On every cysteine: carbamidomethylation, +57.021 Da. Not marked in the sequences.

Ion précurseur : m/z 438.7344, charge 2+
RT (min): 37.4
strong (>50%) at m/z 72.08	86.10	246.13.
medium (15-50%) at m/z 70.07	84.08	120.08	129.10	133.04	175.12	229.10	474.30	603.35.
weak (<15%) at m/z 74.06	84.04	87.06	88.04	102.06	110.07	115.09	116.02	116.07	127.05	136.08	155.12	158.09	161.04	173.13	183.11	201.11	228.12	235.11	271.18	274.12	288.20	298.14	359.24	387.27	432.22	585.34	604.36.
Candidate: CIESVLR
Conf.: 99%
Mods: only the fixed ones
Chemical formula: C36H65N11O12S
Theoretical neutral mass: 875.4535 Da
Precursor error: +0.9 ppm
Cleavages seen: 5 of 6
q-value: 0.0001
Order taken from the database: C1-I2
Peaks accounted for: y1 (175.12) | y2 (288.20) | y3 (387.27) | y4 (474.30) | y5 (603.35) | b2 (274.12) | y1-NH3 (158.09) | y2-NH3 (271.18) | y5-H2O (585.34) | a1 (133.04) | a2 (246.13) | V immonium (72.08) | E-H2O immonium (84.04) | L/I immonium (86.10) | E immonium (102.06)

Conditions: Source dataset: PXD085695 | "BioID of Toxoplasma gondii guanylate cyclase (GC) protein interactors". Organism of origin: Toxoplasma gondii RH. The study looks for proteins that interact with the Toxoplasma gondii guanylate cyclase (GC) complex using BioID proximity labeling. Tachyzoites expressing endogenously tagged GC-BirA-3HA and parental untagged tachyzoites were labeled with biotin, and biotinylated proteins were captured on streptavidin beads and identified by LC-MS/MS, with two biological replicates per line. The sample: strain: RH; material: tachyzoites (purified from human foreskin fibroblasts); treatment: biotin 160 µM; time: 18 h; medium: D10 medium on human foreskin fibroblasts; extract: streptavidin pull-down of biotinylated proteins, on-bead trypsin digest. The peptides come from proteins digested with trypsin. Acquisition was done on Q Exactive.